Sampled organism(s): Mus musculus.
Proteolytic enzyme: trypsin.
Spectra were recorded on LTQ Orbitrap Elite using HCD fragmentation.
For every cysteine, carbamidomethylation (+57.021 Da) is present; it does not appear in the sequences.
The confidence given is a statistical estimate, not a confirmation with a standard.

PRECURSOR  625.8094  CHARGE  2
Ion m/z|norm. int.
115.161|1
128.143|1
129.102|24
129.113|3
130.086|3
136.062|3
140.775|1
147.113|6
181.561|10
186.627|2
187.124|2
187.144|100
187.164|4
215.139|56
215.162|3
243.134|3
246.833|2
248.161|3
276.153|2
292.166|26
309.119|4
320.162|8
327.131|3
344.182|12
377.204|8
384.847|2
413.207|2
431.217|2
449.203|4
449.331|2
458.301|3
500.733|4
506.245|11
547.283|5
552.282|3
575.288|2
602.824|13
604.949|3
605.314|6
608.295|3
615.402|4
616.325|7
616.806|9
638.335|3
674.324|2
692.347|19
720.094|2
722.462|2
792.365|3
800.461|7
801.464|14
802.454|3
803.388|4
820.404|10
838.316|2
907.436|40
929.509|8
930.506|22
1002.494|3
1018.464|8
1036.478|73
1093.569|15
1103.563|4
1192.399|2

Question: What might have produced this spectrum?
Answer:
1) TLESQSVETEK: very strong, 99%

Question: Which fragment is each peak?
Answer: 129.102: y1-H2O | 130.086: y1-NH3 | 147.113: y1 | 187.144: a2 | 215.139: b2 | 243.134: internal-LE | 276.153: y2 | 344.182: b3 | 377.204: y3 | 413.207: b4-H2O | 431.217: b4 | 506.245: y4 | 575.288: y10^2 | 605.314: y5 | 616.806: p-H2O^2 | 692.347: y6 | 803.388: y7-NH3 | 820.404: y7 | 907.436: y8 | 1018.464: y9-H2O | 1036.478: y9

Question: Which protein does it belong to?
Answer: Notchless protein homolog 1 (Nle1, Q8VEJ4), residues 76 to 86.

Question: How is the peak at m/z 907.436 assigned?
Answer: The ion y8 gives the peak at m/z 907.436; it corresponds to the last 8 residues (SQSVETEK), charge 1+.

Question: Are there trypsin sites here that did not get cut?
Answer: Count: 0.